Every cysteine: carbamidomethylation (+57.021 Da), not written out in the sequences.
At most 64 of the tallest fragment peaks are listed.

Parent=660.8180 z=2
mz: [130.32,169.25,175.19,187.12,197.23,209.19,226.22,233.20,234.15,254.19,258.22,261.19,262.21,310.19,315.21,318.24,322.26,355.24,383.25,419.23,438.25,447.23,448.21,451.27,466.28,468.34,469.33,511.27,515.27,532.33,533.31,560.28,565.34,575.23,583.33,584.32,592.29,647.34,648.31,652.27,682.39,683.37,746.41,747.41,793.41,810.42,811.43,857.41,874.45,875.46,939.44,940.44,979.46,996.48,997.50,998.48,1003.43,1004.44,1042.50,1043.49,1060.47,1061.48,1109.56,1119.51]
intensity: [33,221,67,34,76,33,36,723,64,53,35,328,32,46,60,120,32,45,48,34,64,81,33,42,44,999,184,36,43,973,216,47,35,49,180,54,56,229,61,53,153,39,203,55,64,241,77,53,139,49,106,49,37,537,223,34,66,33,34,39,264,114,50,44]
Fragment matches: 175.19 = y1, 322.26 = y2, 532.33 = y4, 647.34 = y5, 746.41 = y6, 874.45 = y7, 1003.43 = y8, 1060.47 = y9, 261.19 = b2, 318.24 = b3, 447.23 = b4, 575.23 = b5, 515.27 = y4-NH3, 857.41 = y7-NH3, 1042.50 = y9-H2O, 1043.49 = y9-NH3, 233.20 = a2, 419.23 = a4, 448.21 = b4 iso1, 533.31 = y4 iso1, 648.31 = y5 iso1, 747.41 = y6 iso1, 875.46 = y7 iso1, 1004.44 = y8 iso1, 1061.48 = y9 iso1
Interpretation: M(ox)LGEQVDPLM(ox)R (0.99)
Formula: C54H93N15O19S2 | Precursor mass error: +0.1 ppm | Matched intensity: 49% | Backbone bonds with an ion: 8 of 10 | Protein match: ATP synthase subunit delta (atpH, Q112Z5) | Taxon: Trichodesmium erythraeum | Neutral mass: 1319.621 Da

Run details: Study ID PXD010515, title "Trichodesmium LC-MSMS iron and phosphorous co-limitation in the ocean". The sample under study is from Trichodesmium erythraeum IMS101. Sample details: strain: IMS101. The proteins were cleaved with trypsin. Source instrument: Orbitrap Fusion. Fragment masses are of low resolution, good to about 0.5 m/z.